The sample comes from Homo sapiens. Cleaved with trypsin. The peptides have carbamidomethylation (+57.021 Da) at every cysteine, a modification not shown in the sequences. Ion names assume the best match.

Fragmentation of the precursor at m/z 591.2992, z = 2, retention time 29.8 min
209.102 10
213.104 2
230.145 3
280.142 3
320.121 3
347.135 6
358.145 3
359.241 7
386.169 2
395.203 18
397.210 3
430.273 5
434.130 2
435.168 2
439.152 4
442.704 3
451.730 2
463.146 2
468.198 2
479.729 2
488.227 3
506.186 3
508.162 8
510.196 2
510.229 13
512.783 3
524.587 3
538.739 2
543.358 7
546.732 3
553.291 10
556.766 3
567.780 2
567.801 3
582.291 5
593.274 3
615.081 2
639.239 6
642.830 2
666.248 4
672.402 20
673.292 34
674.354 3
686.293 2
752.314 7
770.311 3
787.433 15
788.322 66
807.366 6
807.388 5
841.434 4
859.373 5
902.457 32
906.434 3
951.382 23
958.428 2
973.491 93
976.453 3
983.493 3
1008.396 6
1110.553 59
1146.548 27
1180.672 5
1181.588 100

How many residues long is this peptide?
Peptide length = 11 residues.

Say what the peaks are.
1181.588	p
973.491	y(9)
1110.553	y(10)
902.457	y(8)
672.402	y(6)
787.433	y(7)
209.102	b(2)
543.358	y(5)
752.314	b(7)
359.241	y(3)
639.239	b(6)
582.291	p-H2O^2+
430.273	y(4)
320.121	b(6)^2+
280.142	b(3)
510.196	b(5)
451.730	y(8)^2+

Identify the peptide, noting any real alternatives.
AHADDELAALR
ID confidence: 99%
Runners-up: nothing close

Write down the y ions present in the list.
y3, y4, y5, y6, y7, y8, y9 and y10.